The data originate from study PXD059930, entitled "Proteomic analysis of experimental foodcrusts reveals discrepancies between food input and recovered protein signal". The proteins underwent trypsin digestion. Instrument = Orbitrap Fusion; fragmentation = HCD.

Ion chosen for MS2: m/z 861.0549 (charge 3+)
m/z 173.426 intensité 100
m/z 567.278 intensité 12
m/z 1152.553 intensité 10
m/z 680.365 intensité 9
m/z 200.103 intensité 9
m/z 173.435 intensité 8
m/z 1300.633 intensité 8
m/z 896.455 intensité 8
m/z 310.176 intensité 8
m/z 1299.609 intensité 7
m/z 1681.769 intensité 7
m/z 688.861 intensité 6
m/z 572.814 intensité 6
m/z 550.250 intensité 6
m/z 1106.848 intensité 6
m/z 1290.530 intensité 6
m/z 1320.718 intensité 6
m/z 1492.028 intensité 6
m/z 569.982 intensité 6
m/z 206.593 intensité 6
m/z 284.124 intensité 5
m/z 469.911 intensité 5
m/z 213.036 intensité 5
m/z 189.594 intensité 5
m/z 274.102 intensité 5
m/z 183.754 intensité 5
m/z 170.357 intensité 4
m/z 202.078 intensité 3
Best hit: GAAAEGGSSNVFSM[+15.9949]FEQSQIQEYK (strong, 90%)
PTMs: oxidation on M14 | Elemental formula: C110H165N29O41S | Explained intensity: 19% | Backbone bonds with an ion: 5 of 23 | Order not fixed by the main ion series: G1-A3, A4-F15, E16-Q19, Q21-E22, Y23-K24
Identified fragments: 310.176: y(2), 567.278: y(4), 680.365: y(5), 1152.553: y(9), 200.103: b(3), 550.250: y(4)-NH3